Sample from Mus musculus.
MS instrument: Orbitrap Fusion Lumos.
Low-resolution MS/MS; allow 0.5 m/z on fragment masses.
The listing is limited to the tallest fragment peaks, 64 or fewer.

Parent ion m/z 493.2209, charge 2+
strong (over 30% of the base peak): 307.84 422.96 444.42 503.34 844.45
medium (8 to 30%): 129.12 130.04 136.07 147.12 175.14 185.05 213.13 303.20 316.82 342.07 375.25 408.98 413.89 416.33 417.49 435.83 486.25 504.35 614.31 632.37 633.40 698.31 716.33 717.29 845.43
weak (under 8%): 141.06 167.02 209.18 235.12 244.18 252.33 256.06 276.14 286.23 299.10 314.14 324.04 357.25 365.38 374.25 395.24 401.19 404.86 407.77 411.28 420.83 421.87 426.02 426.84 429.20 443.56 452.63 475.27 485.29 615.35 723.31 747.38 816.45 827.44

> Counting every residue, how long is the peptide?
The peptide is 8 residues long.

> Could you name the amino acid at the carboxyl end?
Lysine, K.

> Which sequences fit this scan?
AS[Phospho]DESLRK
ID confidence: near certain

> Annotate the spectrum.
147.12 y1 | 303.20 y2 | 416.33 y3 | 503.34 y4 | 632.37 y5 | 316.82 y5++ | 747.38 y6 | 374.25 y6++ | 129.12 y1-H2O | 286.23 y2-NH3 | 485.29 y4-H2O | 307.84 y5-H2O++ | 816.45 y7-H3PO4 | 141.06 b2-H3PO4 | 256.06 b3-H3PO4 | 444.42 precursor-H3PO4++ | 633.40 y5 isotope

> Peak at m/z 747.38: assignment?
The ion y6 gives the peak at m/z 747.38; it corresponds to the last 6 residues (DESLRK), charge 1+.

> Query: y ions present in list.
y1, y2, y3, y4, y5 and y6.

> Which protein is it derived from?
Sodium-dependent phosphate transporter 2 (Slc20a2, Q80UP8), residues 255 to 262.